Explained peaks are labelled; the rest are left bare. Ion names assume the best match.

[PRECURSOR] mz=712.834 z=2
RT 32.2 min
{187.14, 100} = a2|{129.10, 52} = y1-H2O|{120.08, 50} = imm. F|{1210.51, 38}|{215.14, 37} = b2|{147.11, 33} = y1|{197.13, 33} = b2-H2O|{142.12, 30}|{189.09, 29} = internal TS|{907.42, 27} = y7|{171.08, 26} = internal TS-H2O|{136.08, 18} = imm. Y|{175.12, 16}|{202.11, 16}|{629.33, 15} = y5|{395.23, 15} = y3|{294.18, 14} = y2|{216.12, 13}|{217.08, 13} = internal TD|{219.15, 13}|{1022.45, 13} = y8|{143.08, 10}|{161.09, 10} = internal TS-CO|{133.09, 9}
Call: ITSTDYDSFTFK - 0.99
Formula: C65H93N13O23 | Share of listed intensity explained: 77% | Neutral mass: 1423.653 Da | Order taken from the database: I1-T2, S3-T4, Y6-D7, S8-F9

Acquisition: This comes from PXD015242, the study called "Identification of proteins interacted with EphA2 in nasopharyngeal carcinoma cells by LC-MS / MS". Species: Homo sapiens. The sample: strain: 5-8F nasopharyngeal carcinoma cell line; material: cell lysate; health: nasopharyngeal carcinoma; extract: anti-EphA2 co-immunoprecipitate, SDS-PAGE in-gel tryptic digest. The digesting enzyme was trypsin. Measured on Q Exactive (HCD).